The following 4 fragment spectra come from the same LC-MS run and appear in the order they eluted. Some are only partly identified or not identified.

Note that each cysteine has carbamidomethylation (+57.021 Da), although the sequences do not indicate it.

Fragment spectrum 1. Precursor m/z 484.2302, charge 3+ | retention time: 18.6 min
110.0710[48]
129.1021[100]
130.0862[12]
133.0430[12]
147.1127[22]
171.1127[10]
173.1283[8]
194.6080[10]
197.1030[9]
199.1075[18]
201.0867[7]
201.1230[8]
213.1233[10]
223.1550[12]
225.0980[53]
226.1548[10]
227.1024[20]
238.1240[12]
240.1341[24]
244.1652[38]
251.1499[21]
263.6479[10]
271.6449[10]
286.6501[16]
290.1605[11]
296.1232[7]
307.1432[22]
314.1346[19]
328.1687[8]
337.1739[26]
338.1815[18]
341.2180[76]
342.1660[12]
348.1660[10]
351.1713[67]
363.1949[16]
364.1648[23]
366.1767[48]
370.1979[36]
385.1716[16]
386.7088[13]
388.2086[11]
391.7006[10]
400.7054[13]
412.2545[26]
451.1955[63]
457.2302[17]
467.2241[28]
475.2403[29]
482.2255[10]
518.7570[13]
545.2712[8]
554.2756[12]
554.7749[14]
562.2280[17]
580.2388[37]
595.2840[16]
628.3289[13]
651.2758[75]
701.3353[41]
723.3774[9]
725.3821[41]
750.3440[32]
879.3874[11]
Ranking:
* HIHSPEVAESGCK (almost certain, 99%)
Error: +1.2 ppm | Intensity explained: 64% | From protein: Leucine-rich repeat serine/threonine-protein kinase 2 (LRRK2, Q5S007) | Order not shown by the fragments: H1-I2
Matched peaks: Imm-H = 110.07, y1-18 = 129.10, y1-17 = 130.09, Imm-C(cam) = 133.04, y1 = 147.11, int VA = 171.11, b3(2+) = 194.61, int HS-28 = 197.10, int PE-28 = 199.11, int AE = 201.09, a2 = 223.16, int HS = 225.10, int PE = 227.10, b4(2+) = 238.12, b2 = 251.15, b5(2+) = 286.65, int SPE-18 = 296.12, y2 = 307.14, int SPE = 314.13, int IHS = 338.18, b6-18(2+) = 342.17, b6(2+) = 351.17, y3 = 364.16, b3-18 = 370.20, b3 = 388.21, b7-18(2+) = 391.70, b7(2+) = 400.71, y4 = 451.20, b4-18 = 457.23, b4 = 475.24, y5-18 = 562.23, y5 = 580.24, y6 = 651.28, b6 = 701.34, y7 = 750.34, y8 = 879.39

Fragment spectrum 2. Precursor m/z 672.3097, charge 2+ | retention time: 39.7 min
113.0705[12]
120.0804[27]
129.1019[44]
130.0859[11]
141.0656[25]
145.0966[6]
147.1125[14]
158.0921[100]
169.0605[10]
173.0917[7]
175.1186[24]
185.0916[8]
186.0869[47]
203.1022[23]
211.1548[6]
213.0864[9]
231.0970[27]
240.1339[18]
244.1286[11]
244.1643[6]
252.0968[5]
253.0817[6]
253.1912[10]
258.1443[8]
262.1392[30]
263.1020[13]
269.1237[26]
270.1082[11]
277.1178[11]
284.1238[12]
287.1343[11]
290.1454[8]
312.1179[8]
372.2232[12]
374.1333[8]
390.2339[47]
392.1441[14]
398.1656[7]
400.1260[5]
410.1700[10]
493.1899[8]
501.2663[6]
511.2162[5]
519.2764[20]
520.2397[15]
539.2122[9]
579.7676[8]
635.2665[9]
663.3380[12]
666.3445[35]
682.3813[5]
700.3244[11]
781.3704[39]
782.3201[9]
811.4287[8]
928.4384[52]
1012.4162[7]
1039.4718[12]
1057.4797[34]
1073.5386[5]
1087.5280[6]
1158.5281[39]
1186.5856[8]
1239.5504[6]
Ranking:
* NATEFDFEKDK (almost certain, 99%)
Error: +0.5 ppm | Intensity explained: 79% | From protein: MORC family CW-type zinc finger protein 3 (MORC3, Q14149) | Order not shown by the fragments: N1-A2
Matched peaks: Imm-F = 120.08, y1-18 = 129.10, y1-17 = 130.09, int AT-28 = 145.10, y1 = 147.11, a2 = 158.09, b2-17 = 169.06, int AT = 173.09, b2 = 186.09, int TE-28 = 203.10, int TE-18 = 213.09, int TE = 231.10, int EK-18 = 240.13, y2-18 = 244.13, int EK = 258.14, y2 = 262.14, int FD = 263.10, b3-18 = 269.12, b3-17 = 270.11, int EF = 277.12, b3 = 287.13, y3-18 = 372.22, int EFD-18 = 374.13, y3 = 390.23, int EFD = 392.14, b4-18 = 398.17, int FDF = 410.17, int TEFD = 493.19, y4-18 = 501.27, y4 = 519.28, y8-18(2+) = 520.24, int EFDF = 539.21, y9(2+) = 579.77, y5 = 666.34, y6 = 781.37, y7 = 928.44, y8-18 = 1039.47, y8 = 1057.48, y9 = 1158.53

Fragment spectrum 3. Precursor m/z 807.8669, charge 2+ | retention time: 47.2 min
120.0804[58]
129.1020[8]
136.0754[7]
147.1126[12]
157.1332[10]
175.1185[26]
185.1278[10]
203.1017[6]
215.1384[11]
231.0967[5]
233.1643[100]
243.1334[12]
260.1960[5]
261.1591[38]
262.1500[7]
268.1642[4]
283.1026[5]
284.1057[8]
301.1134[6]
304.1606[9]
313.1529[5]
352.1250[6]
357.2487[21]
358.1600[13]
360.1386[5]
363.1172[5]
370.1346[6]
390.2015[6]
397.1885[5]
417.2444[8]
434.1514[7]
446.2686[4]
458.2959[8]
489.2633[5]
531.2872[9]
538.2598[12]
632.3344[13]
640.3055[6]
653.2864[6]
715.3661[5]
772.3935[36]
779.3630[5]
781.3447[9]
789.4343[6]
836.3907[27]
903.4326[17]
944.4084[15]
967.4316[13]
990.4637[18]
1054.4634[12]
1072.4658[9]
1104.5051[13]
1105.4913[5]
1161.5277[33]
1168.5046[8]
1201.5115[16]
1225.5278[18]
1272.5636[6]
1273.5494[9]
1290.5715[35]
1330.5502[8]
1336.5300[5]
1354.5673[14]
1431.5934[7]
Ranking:
* FLEGNSMGM(ox)TNLER (almost certain, 99%)
Error: +0.9 ppm | Intensity explained: 65% | From protein: Phosphoinositide 3-kinase adapter protein 1 (PIK3AP1, Q6ZUJ8) | Order not shown by the fragments: F1-L2
Matched peaks: Imm-F = 120.08, y1 = 175.12, int LE-28 = 215.14, a2 = 233.16, int LE = 243.13, b2 = 261.16, int EGN-18 = 283.10, int EGN = 301.11, y2 = 304.16, b3 = 390.20, y3 = 417.24, y4 = 531.29, y5 = 632.33, y7-64 = 772.39, y6 = 779.36, y7 = 836.39, y8-64 = 903.43, y8 = 967.43, y9-64 = 990.46, y9 = 1054.46, y10-64 = 1104.51, y11-64 = 1161.53, y10 = 1168.50, y11 = 1225.53, y12-64 = 1290.57, y12 = 1354.57

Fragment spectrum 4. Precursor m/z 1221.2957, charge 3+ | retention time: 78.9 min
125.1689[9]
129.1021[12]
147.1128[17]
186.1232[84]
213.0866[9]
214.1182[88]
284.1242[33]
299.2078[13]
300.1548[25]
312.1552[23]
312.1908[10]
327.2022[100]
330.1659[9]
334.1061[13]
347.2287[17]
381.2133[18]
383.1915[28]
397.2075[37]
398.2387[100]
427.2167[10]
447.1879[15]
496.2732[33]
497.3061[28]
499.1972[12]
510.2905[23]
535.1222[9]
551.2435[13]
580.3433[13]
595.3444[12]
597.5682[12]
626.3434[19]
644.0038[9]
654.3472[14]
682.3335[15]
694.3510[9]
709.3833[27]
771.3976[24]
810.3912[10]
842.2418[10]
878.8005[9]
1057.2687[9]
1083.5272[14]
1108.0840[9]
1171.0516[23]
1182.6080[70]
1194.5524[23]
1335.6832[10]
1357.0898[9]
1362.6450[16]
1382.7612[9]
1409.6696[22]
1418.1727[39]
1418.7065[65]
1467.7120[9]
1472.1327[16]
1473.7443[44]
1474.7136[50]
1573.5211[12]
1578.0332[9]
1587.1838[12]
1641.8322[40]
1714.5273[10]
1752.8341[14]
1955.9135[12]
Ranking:
* NVLAVETVPGELVGEQAANQPAPGHPNSINFYSLK picked at isotope +1 (less likely, 25%)
* NVLAVETVPGELVGEQAAN(deam)QPAPGHPNSINFYSLK (less likely, 25%)
* NVLAVETVPGELVGEQ(deam)AANQPAPGHPNSINFYSLK (less likely, 20%)
* NVLAVETVPGELVGEQAANQ(deam)PAPGHPNSINFYSLK (less likely, 15%)
From protein: TBC1 domain family member 2B (TBC1D2B, Q9UPU7)
Matched peaks for the leading candidate: y1-18 = 129.10, y1 = 147.11, a2 = 186.12, b2 = 214.12, int PGE = 284.12, a3 = 299.21, int AVE = 300.15, int VET-18 = 312.16, b3 = 327.20, int VET = 330.17, y3 = 347.23, b4-17 = 381.21, int VPGE = 383.19, int PGEL = 397.21, b4 = 398.24, int ETVP = 427.22, int PGELV = 496.27, b5 = 497.31, y4 = 510.29, b6 = 626.34, b7-18 = 709.38, y6 = 771.40, y10 = 1182.61, y13 = 1473.74, y15 = 1641.83

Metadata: Sample organism: Homo sapiens. The sample: clinical group: histologically normal; time: adult; material: B cells; extract: basic reversed-phase peptide fractionation; method: basic reversed-phase fractionation, LTQ Orbitrap Elite; fraction: 17. Enzyme used for proteolysis: trypsin. The fragmentation method was HCD.